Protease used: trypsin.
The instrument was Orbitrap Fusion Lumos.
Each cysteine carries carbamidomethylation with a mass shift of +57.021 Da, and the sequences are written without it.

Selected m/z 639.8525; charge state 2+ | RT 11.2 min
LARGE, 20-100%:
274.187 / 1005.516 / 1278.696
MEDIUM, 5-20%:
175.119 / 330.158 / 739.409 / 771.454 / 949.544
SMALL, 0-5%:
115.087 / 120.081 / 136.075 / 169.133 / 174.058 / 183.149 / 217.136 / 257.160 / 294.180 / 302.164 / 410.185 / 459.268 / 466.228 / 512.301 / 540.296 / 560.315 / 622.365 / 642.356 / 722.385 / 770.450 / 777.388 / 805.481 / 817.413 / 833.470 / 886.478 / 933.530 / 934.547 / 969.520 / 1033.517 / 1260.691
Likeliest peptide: (+42.01)-MRPLPPVGDVR
Reliability: 99%
Modified residues: acetylation on the N-terminus
Elemental formula: C56H95N17O15S
Precursor error: -0.8 ppm
Share of listed intensity explained: 87%
Backbone bonds with an ion: 7 of 10
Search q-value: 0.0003
Residues the ladder does not order: P3-L4, P6-V7, G8-D9
Peak annotations: {"174.058": "b1", "175.119": "y1", "257.160": "y2-NH3", "274.187": "y2", "294.180": "int. PPV", "302.164": "a2", "330.158": "b2", "410.185": "b3-NH3", "466.228": "int. PPVGD", "512.301": "a4", "540.296": "b4", "642.356": "y6", "722.385": "y7-NH3", "739.409": "y7", "833.470": "b7", "949.544": "y9", "1005.516": "b9", "1278.696": "precursor"}